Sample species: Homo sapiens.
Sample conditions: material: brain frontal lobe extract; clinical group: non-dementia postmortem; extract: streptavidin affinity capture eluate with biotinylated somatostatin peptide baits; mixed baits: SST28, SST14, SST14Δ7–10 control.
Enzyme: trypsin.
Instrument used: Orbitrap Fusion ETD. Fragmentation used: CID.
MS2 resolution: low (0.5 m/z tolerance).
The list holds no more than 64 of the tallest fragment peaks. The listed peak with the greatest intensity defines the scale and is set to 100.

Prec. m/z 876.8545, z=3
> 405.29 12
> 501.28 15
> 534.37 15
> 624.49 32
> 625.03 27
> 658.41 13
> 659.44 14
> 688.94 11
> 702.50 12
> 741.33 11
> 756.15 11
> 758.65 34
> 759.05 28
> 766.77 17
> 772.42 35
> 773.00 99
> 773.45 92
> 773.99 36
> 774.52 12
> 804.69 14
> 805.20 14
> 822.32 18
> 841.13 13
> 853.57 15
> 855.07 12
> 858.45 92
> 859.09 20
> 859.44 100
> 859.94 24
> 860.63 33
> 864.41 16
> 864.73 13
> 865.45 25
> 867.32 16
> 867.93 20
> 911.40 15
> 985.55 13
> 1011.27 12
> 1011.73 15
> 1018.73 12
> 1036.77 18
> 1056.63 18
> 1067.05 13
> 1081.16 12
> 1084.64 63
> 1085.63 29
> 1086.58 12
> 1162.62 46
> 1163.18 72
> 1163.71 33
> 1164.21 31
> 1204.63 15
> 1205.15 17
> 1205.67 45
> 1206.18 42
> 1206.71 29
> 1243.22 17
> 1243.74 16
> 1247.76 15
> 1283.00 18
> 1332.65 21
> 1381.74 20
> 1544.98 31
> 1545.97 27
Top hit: K[iTRAQ8plex]AGNFYVPAEPK[iTRAQ8plex]LAFVIR
ID confidence: fair
Measured neutral mass: 2627.542 Da
Assignments: 405.29 a1, 534.37 y4, 624.49 y8++, 658.41 b4-NH3, 688.94 y9++, 773.00 y11++, 822.32 b5 or y12++, 985.55 b6, 1056.63 a7, 1084.64 b7, 1085.63 b7 13C, 1247.76 y8, 1381.74 b10, 1544.98 y11, 1545.97 y11 13C